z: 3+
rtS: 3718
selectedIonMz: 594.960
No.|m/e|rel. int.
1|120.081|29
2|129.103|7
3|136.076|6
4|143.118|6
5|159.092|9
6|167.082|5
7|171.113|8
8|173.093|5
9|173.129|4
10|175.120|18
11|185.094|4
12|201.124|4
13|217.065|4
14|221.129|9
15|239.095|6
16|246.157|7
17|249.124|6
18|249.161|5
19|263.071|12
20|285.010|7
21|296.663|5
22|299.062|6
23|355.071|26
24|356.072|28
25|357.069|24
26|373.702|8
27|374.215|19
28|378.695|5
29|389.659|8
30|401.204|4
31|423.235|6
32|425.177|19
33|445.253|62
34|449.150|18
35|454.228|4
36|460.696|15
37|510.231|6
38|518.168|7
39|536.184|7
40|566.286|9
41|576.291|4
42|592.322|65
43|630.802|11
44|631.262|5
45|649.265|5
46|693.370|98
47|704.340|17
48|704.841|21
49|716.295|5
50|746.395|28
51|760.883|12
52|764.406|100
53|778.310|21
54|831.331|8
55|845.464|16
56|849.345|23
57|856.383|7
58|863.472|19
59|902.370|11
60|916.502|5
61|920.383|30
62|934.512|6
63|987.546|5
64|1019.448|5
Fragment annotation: 175.120 is y1, 246.157 is y2, 374.215 is y3, 445.253 is y4, 592.322 is y5, 296.663 is y5^2, 693.370 is y6, 764.406 is y7, 863.472 is y8, 934.512 is y9, 263.071 is b2, 449.150 is b3, 536.184 is b4, 649.265 is b5, 778.310 is b6, 849.345 is b7, 920.383 is b8, 1019.448 is b9, 746.395 is y7-18, 373.702 is y7-18^2, 845.464 is y8-18, 423.235 is y8-18^2, 916.502 is y9-18, 987.546 is y10-18, 518.168 is b4-18, 631.262 is b5-18, 831.331 is b7-18, 856.383 is b8-64, 902.370 is b8-18, 143.118 is internal AV-28, 171.113 is internal AV, 173.093 is internal AT, 173.129 is internal SI-28, 201.124 is internal SI, 221.129 is internal TF-28, 249.124 is internal TF, 401.204 is internal SIEA, 120.081 is Imm-F, 159.092 is Imm-W
Candidate peptides:
1) M[Oxidation]DWSIEAAVATFAQAR (0.99)
Chemical formula: C78H119N21O25S
Monoisotopic mass: 1781.8407 Da
Explained intensity: 73%
From protein: mRNA-capping enzyme (RNGTT, O60942)
Organism: Homo sapiens

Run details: The sample originates from Homo sapiens. Protease used: trypsin. Fragmentation type: HCD.